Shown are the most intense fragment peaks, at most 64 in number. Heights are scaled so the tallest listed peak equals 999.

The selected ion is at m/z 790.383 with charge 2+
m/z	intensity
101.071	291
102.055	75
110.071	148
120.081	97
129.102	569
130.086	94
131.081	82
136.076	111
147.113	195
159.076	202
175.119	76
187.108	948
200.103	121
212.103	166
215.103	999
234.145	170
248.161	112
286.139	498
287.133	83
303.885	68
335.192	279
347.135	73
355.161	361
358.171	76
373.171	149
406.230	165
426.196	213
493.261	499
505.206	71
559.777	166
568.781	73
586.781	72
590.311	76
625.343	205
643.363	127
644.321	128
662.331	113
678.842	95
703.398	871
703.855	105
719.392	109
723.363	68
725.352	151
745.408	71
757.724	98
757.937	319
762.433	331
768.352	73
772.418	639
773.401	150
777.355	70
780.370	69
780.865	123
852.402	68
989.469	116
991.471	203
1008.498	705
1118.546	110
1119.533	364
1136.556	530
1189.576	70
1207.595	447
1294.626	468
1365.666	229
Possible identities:
  DVASAQW(diox)SPLSATSK, 90%
Modified residues: dioxidation on W7
Explained intensity: 76%
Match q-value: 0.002
From protein: Titin (TTN, Q8WZ42)
Residues: 18277-18291
Stretches of unproven order: D1-V2, W7-S8, P9-L10
Peak annotations: y1+ 147.113, y2+ 234.145, y3+ 335.192, y4+ 406.230, y5+ 493.261, y7+ 703.398, y9+ 1008.498, y10+ 1136.556, y10++ 568.781, y11+ 1207.595, y12+ 1294.626, y13+ 1365.666, b2+ 215.103, b3+ 286.139, b4+ 373.171, y1-H2O+ 129.102, y1-NH3+ 130.086, y8-H2O+ 772.418, y8-NH3+ 773.401, y9-NH3+ 991.471, y10-H2O+ 1118.546, y10-NH3+ 1119.533, y10-H2O++ 559.777, y11-H2O+ 1189.576, b4-H2O+ 355.161, b5-H2O+ 426.196, a2+ 187.108, int(AS-CO) 131.081, int(AS) 159.076, int(AQ) 200.103, int(SAQ) 287.133, int(QW(diox)) 347.135, int(ASAQ) 358.171, int(SAQW(diox)) 505.206, Imm-Q 101.071

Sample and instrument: The sample was sourced from Homo sapiens. Experimental condition: material: right atrium biopsy; clinical group: mitral valve regurgitation; fraction: 6. The proteins were cleaved with trypsin. The spectra come from Q Exactive, and fragmentation was by HCD.